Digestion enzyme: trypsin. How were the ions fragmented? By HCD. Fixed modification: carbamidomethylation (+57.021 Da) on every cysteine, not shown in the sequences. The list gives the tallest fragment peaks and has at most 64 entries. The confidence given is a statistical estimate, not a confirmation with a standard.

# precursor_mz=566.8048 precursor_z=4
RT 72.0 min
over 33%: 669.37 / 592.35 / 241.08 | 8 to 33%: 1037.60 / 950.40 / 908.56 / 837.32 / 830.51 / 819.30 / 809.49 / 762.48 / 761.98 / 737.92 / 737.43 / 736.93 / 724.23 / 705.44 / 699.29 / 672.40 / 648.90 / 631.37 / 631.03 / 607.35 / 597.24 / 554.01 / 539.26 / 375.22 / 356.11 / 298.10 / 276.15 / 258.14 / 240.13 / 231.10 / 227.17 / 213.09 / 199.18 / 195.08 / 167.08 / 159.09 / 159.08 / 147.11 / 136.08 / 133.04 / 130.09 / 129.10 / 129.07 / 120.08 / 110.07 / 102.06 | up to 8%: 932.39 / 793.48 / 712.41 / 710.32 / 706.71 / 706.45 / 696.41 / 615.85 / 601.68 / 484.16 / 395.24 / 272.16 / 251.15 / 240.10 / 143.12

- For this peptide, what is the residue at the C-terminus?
  K (lysine).

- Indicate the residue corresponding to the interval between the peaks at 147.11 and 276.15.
  A difference of 129.04 is observed; it matches glutamate (E), residue mass 129.04.

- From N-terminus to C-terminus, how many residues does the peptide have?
  Peptide length = 19 residues.

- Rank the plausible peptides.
  EEDACHLIIPLREVTIVEK - confident, 99%

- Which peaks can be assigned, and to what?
  102.06 (a1); 110.07 (imm(H)); 129.10 (y1-H2O); 130.09 (y1-NH3); 133.04 (imm(C(cam))); 147.11 (y1); 199.18 (int. LI-CO); 227.17 (int. LI); 231.10 (a2); 241.08 (b2-H2O); 251.15 (int. HL); 258.14 (y2-H2O); 276.15 (y2); 298.10 (int. CH); 356.11 (b3-H2O); 375.22 (y3); 395.24 (y10^3+); 484.16 (int. DACH); 554.01 (y14^3+); 592.35 (y10^2+); 607.35 (y15^3+); 631.03 (y16^3+); 631.37 (y16^3+ 13C); 648.90 (y11^2+); 669.37 (y17^3+); 696.41 (int. PLREVT); 705.44 (y12^2+); 724.23 (b6-H2O); 761.98 (y13^2+); 762.48 (y13^2+ 13C); 830.51 (y14^2+); 837.32 (b7-H2O); 950.40 (b8-H2O)

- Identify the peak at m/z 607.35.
  The signal at m/z 607.35 is annotated y15^3+: the last 15 residues (CHLIIPLREVTIVEK), charge 3+.

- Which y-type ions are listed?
  y1, y2, y3, y10, y11, y12, y13, y14, y15, y16 and y17.